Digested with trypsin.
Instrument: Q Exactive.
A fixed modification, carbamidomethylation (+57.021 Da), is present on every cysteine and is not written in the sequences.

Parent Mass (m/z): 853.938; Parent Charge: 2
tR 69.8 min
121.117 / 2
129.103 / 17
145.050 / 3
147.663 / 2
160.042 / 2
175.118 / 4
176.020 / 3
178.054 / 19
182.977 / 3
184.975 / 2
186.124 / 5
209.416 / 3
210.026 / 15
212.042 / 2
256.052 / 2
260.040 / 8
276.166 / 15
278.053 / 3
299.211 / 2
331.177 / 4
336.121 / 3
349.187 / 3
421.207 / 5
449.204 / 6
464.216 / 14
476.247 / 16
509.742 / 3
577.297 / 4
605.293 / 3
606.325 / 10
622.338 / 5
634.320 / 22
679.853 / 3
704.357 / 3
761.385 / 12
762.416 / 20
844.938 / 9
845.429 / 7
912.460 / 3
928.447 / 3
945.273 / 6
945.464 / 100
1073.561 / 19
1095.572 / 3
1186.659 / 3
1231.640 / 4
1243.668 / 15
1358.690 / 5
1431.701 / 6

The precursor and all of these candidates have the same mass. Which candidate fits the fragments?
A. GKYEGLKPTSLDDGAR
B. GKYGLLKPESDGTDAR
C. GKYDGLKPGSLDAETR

The peptide is GKYDGLKPGSLDAETR (C). b and y ions that find a matching peak: 6 for A, 6 for B and 19 for C.

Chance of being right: 99%
Identified fragments:
175.118: y1
186.124: b2
276.166: y2
331.177: b3-H2O
336.121: YDG internal
349.187: b3
449.204: YDGL internal
464.216: b4
476.247: y4
606.325: a6
622.338: y12++
634.320: b6
679.853: y13++
704.357: y6
761.385: y14++
762.416: b7
844.938: precursor-H2O++
845.429: precursor-NH3++
928.447: y9-NH3
945.464: y9
1073.561: y10
1186.659: y11
1231.640: b12
1243.668: y12
1358.690: y13
1431.701: b14